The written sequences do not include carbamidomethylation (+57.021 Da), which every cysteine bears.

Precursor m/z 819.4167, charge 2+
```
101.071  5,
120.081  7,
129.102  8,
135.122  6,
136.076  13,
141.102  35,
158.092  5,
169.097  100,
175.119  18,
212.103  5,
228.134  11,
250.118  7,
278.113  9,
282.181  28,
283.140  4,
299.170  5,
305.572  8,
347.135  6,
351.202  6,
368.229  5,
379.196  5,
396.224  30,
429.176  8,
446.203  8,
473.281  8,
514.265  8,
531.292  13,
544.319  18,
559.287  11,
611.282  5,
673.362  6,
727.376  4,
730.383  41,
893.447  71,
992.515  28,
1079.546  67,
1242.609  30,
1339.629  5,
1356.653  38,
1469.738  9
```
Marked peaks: y1 +R (175.12) | y4 +AQV (473.28) | y5 +A (544.32) | y6 +E (673.36) | y7 +G (730.38) | y8 +Y (893.45) | y9 +V (992.52) | y10 +S (1079.55) | y11 +Y (1242.61) | y12 +N (1356.65) | y13 +I (1469.74) | b2 +PA (169.10) | b3 +I (282.18) | b4 +N (396.22) | b5 +Y (559.29) | y1-NH3 (158.09) | y12-NH3 (1339.63) | b4-NH3 (379.20) | b7-H2O (727.38) | a2 (141.10) | a4 (368.23) | a5 (531.29) | internal-IN (228.13) | internal-NY-CO (250.12) | internal-NY (278.11) | internal-AIN (299.17) | immonium Q (101.07) | immonium Y (136.08)
Potential peptides:
- PAINYSVYGEAAQVR (very high)
Modifications: none; Explained intensity: 89%; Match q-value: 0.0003; Protein: Proteoglycan 4 (Prg4, Q9JM99); Location: 935-949; Protein's organism: Mus musculus; Neutral mass: 1636.819 Da; Stretches of unproven order: P1-A2, A12-V14

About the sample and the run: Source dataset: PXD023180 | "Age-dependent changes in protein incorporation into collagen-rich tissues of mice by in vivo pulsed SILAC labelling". The specimen is from Mus musculus. Sample details: treatment: pulsed SILAC heavy lysine diet. The digesting enzyme was trypsin. Fragmentation | HCD.